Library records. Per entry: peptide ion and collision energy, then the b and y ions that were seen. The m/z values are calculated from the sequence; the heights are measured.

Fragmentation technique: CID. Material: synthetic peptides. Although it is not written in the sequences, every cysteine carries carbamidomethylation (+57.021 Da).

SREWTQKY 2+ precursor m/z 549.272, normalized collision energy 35
    m=182.081 i=110 <y1>
    m=244.140 i=40 <b2>
    m=270.145 i=10 <y4²⁺>
    m=280.135 i=20 <b4²⁺>
    m=310.176 i=210 <y2>
    m=330.659 i=20 <b5²⁺>
    m=373.183 i=140 <b3>
    m=394.688 i=10 <b6²⁺>
    m=427.706 i=50 <y6²⁺>
    m=438.235 i=50 <y3>
    m=458.735 i=430 <b7²⁺>
    m=505.756 i=170 <y7²⁺>
    m=539.282 i=20 <y4>
    m=559.262 i=170 <b4>
    m=660.310 i=340 <b5>
    m=725.362 i=50 <y5>
    m=788.369 i=1000 <b6>
    m=854.404 i=40 <y6>
    m=916.464 i=230 <b7>

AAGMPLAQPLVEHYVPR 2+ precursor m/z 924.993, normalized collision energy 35
    m=272.172 i=30 <y2>
    m=331.143 i=10 <b4>
    m=371.240 i=50 <y3>
    m=534.303 i=40 <y4>
    m=541.280 i=50 <b6>
    m=555.309 i=20 <y9²⁺>
    m=612.317 i=80 <b7>
    m=619.338 i=10 <y10²⁺>
    m=654.857 i=50 <y11²⁺>
    m=671.362 i=160 <y5>
    m=739.877 i=10 <b14²⁺>
    m=740.376 i=140 <b8>
    m=759.925 i=870 <y13²⁺>
    m=789.411 i=20 <b15²⁺>
    m=800.405 i=170 <y6>
    m=825.445 i=50 <y14²⁺>
    m=837.429 i=10 <b9>
    m=837.937 i=10 <b16²⁺>
    m=853.956 i=120 <y15²⁺>
    m=889.475 i=20 <y16²⁺>
    m=899.473 i=70 <y7>
    m=950.513 i=10 <b10>
    m=1012.557 i=20 <y8>
    m=1049.581 i=40 <b11>
    m=1109.610 i=1000 <y9>
    m=1178.624 i=40 <b12>
    m=1237.669 i=220 <y10>
    m=1308.706 i=100 <y11>
    m=1315.683 i=40 <b13>
    m=1421.790 i=30 <y12>
    m=1478.746 i=50 <b14>
    m=1518.843 i=190 <y13>
    m=1577.814 i=110 <b15>

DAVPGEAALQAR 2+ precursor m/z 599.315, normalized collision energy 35
    m=187.071 i=20 <b2>
    m=286.140 i=60 <b3>
    m=374.215 i=20 <y3>
    m=456.749 i=1000 <y9²⁺>
    m=487.299 i=20 <y4>
    m=506.283 i=50 <y10²⁺>
    m=558.336 i=10 <y5>
    m=629.373 i=20 <y6>
    m=711.331 i=10 <b8>
    m=824.415 i=10 <b9>
    m=912.490 i=320 <y9>
    m=952.473 i=10 <b10>

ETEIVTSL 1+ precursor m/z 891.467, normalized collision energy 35
    m=320.182 i=13 <y3>
    m=360.140 i=130 <b3>
    m=419.250 i=104 <y4>
    m=473.224 i=351 <b4>
    m=532.334 i=78 <y5>
    m=572.293 i=1000 <b5>
    m=661.377 i=130 <y6>
    m=673.340 i=727 <b6>
    m=760.372 i=831 <b7>

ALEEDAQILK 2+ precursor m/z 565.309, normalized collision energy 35
    m=185.128 i=250 <b2>
    m=260.197 i=180 <y2>
    m=314.171 i=100 <b3>
    m=344.205 i=10 <y6²⁺>
    m=373.281 i=210 <y3>
    m=443.214 i=120 <b4>
    m=473.248 i=300 <y8²⁺>
    m=501.340 i=220 <y4>
    m=529.790 i=170 <y9²⁺>
    m=558.241 i=50 <b5>
    m=572.377 i=130 <y5>
    m=629.278 i=90 <b6>
    m=687.404 i=330 <y6>
    m=757.336 i=100 <b7>
    m=816.446 i=580 <y7>
    m=870.420 i=180 <b8>
    m=945.489 i=1000 <y8>
    m=983.504 i=270 <b9>

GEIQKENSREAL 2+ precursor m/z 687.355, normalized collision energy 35
    m=300.155 i=130 <b3>
    m=428.214 i=90 <b4>
    m=473.751 i=150 <y8²⁺>
    m=488.283 i=100 <y4>
    m=521.767 i=130 <b9²⁺>
    m=537.781 i=130 <y9²⁺>
    m=556.309 i=40 <b5>
    m=575.315 i=190 <y5>
    m=586.289 i=270 <b10²⁺>
    m=594.323 i=850 <y10²⁺>
    m=621.807 i=320 <b11²⁺>
    m=658.844 i=60 <y11²⁺>
    m=689.358 i=20 <y6>
    m=799.394 i=60 <b7>
    m=818.400 i=1000 <y7>
    m=886.427 i=30 <b8>
    m=946.495 i=720 <y8>
    m=1042.528 i=40 <b9>
    m=1074.554 i=160 <y9>
    m=1187.638 i=20 <y10>

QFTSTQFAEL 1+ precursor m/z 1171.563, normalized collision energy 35
    m=377.182 i=24 <b3>
    m=464.214 i=12 <b4>
    m=479.250 i=24 <y4>
    m=565.262 i=94 <b5>
    m=607.309 i=106 <y5>
    m=693.320 i=106 <b6>
    m=708.356 i=71 <y6>
    m=795.388 i=59 <y7>
    m=840.389 i=212 <b7>
    m=896.436 i=165 <y8>
    m=911.426 i=388 <b8>
    m=1040.468 i=1000 <b9>
    m=1043.504 i=12 <y9>

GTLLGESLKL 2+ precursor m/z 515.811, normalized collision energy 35
    m=159.076 i=20 <b2>
    m=260.197 i=320 <y2>
    m=272.160 i=180 <b3>
    m=373.281 i=40 <y3>
    m=380.234 i=20 <y7²⁺>
    m=385.245 i=460 <b4>
    m=436.776 i=280 <y8²⁺>
    m=442.266 i=80 <b5>
    m=450.263 i=420 <b9²⁺>
    m=460.313 i=140 <y4>
    m=487.300 i=80 <y9²⁺>
    m=571.309 i=630 <b6>
    m=589.356 i=90 <y5>
    m=646.377 i=1000 <y6>
    m=658.341 i=50 <b7>
    m=759.461 i=300 <y7>
    m=771.425 i=400 <b8>
    m=872.545 i=100 <y8>
    m=899.520 i=670 <b9>